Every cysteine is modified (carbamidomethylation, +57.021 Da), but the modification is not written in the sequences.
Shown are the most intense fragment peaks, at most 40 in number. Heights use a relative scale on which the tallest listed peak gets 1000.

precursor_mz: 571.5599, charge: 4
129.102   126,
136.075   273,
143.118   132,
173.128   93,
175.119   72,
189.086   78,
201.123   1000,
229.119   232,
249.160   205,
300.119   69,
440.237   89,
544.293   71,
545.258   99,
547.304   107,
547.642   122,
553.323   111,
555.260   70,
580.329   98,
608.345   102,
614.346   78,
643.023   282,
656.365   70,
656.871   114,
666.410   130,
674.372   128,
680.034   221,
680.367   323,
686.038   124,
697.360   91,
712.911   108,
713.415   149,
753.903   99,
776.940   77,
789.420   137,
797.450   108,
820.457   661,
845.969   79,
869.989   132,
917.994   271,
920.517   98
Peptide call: NLESTVSQIEKEKMLLQHR
Confidence: 99%
Modifications: none | Elemental formula: C97H167N29O32S | Monoisotopic mass: 2282.2053 Da | Precursor error: +2.3 ppm | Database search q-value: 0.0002 | Source protein: Rho-associated protein kinase 1 (ROCK1, Q13464) | Residues: 476-494 | Taxon: Homo sapiens | Precursor neutral mass: 2282.210 Da | Residues whose order the peaks leave open: N1-L2, E10-K13, Q17-H18
Ions assigned:
| m/z | ion |
|---|---|
| 175.12 | y1 |
| 440.24 | y3 |
| 545.26 | b5 |
| 547.30 | y13+++ |
| 547.64 | y13+++ isotope |
| 553.32 | y4 |
| 580.33 | y14+++ |
| 643.02 | y16+++ |
| 656.37 | y10++ |
| 666.41 | y5 |
| 686.04 | y17+++ |
| 712.91 | y11++ |
| 713.42 | y11++ isotope |
| 776.94 | y12++ |
| 797.45 | y6 |
| 820.46 | y13++ |
| 869.99 | y14++ |
| 920.52 | y15++ |

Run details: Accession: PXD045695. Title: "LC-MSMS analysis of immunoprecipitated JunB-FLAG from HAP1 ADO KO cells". Species of origin: Homo sapiens. Recorded for this sample: strain: HAP1; material: cells; genotype: ADO knockout, transfected with JUNB-FLAG plasmid; health: chronic myelogenous leukemia derived cell line; treatment: non-targeting control siRNA; dose: 25 nM siRNA; medium: IMDM; extract: JUNB-FLAG immunoprecipitation (Flag-Trap), Arg-C digest. The measurements used Orbitrap Eclipse as the mass spectrometer and HCD for fragmentation.